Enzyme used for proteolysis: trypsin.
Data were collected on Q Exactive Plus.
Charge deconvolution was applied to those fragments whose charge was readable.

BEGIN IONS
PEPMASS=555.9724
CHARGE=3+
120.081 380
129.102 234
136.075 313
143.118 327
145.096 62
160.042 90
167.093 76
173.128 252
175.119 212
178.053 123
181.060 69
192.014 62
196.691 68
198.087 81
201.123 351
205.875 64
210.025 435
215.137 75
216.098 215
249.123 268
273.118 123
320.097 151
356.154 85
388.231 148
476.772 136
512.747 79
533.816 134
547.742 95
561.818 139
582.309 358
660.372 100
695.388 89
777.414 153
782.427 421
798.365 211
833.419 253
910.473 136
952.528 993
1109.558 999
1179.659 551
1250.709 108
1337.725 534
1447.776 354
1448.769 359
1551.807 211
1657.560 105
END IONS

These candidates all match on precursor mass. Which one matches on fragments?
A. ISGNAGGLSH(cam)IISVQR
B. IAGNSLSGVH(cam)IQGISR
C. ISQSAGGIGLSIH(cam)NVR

C, that is, ISQSAGGIGLSIH(cam)NVR. b and y ions matched to peaks: 2 for A, 1 for B and 12 for C.

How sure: 0.90
What each peak is: {"a2": 173.128, "y1": 175.119, "internal SQ-H2O": 198.087, "b2": 201.123, "internal SQ": 216.098, "internal SAGG": 273.118, "y3": 388.231, "y8^2+": 476.772, "y10^2+": 561.818, "y4": 582.309, "y13-H2O^2+": 660.372, "y5": 695.388, "y6": 782.427, "y8": 952.528, "y11": 1179.659, "y12": 1250.709, "y13": 1337.725, "y14-H2O": 1447.776, "y14-NH3": 1448.769}